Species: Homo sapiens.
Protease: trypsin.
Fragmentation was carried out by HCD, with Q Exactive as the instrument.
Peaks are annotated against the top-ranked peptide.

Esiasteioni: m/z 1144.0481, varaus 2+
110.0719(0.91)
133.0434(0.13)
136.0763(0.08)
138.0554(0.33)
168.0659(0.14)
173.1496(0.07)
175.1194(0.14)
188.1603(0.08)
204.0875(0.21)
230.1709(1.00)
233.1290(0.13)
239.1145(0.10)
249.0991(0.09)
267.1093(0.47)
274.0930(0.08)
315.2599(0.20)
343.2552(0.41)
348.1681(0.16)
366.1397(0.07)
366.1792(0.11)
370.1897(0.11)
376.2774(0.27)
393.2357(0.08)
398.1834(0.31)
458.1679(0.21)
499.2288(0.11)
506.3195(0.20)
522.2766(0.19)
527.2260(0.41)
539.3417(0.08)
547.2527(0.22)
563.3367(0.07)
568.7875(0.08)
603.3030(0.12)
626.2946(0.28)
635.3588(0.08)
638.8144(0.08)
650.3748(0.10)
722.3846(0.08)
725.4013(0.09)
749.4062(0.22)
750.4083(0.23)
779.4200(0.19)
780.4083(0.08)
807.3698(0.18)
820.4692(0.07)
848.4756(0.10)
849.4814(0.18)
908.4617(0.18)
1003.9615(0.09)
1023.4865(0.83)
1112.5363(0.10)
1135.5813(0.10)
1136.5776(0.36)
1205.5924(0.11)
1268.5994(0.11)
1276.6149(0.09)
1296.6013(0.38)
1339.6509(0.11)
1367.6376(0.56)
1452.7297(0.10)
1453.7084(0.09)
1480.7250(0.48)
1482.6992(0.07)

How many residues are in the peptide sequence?
17 amino acid residues.

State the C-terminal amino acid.
Tyrosine, written Y.

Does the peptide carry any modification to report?
Yes. Modification(s): a TMT 6/10/11-plex tag on the N-terminus and carbamidomethylation on C9.

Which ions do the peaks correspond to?
- y4, 547.2527
- y6, 807.3698
- b1, 343.2552
- b2, 506.3195
- b3, 563.3367
- b4, 650.3748
- b5, 779.4200
- b6, 908.4617
- b7, 1023.4865
- b8, 1136.5776
- b9, 1296.6013
- b10, 1367.6376
- b11, 1480.7250
- a1, 315.2599
- a9, 1268.5994
- a10, 1339.6509
- a11, 1452.7297
- HE-CO internal, 239.1145
- HE-H2O internal, 249.0991
- HE internal, 267.1093
- HEV-H2O internal, 348.1681
- HEV internal, 366.1792
- PYH internal, 398.1834
- PYHE internal, 527.2260
- PYHEV internal, 626.2946
- imm(H), 110.0719
- imm(C(cam)), 133.0434
- imm(Y), 136.0763
- cleaved tag, 230.1709

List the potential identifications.
[TMT6plex]-IYGSEEDLC[Carbamidomethyl]ALPYHEVY
Confidence: very strong, 99%